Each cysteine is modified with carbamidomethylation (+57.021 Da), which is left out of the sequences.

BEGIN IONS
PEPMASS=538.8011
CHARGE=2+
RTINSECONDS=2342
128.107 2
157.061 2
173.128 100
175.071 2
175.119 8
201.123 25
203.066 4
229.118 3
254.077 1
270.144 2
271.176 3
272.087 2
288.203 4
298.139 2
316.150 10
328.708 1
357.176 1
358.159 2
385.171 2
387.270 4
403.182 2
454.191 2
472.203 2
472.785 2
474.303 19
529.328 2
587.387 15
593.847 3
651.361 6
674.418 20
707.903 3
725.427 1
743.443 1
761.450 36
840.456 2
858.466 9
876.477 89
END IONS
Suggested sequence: SLDSSLSVLR - firm, 99%
Modifications: none | Molecular formula: C45H81N13O17 | Mass error: +0.3 ppm | Share of listed intensity explained: 92% | Protein's organism: Homo sapiens | Measured neutral mass: 1075.588 Da | Order not fixed by the main ion series: S1-L2
Fragment matches: 175.119 = y1+; 288.203 = y2+; 387.270 = y3+; 474.303 = y4+; 587.387 = y5+; 674.418 = y6+; 761.450 = y7+; 876.477 = y8+; 201.123 = b2+; 316.150 = b3+; 403.182 = b4+; 271.176 = y2-NH3+; 328.708 = y6-H2O++; 743.443 = y7-H2O+; 858.466 = y8-H2O+; 298.139 = b3-H2O+; 385.171 = b4-H2O+; 472.203 = b5-H2O+; 173.128 = a2+; 157.061 = internal-SS-H2O; 175.071 = internal-SS; 203.066 = internal-DS; 229.118 = internal-LD

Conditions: Organism: Homo sapiens. Ion dissociation was performed by HCD.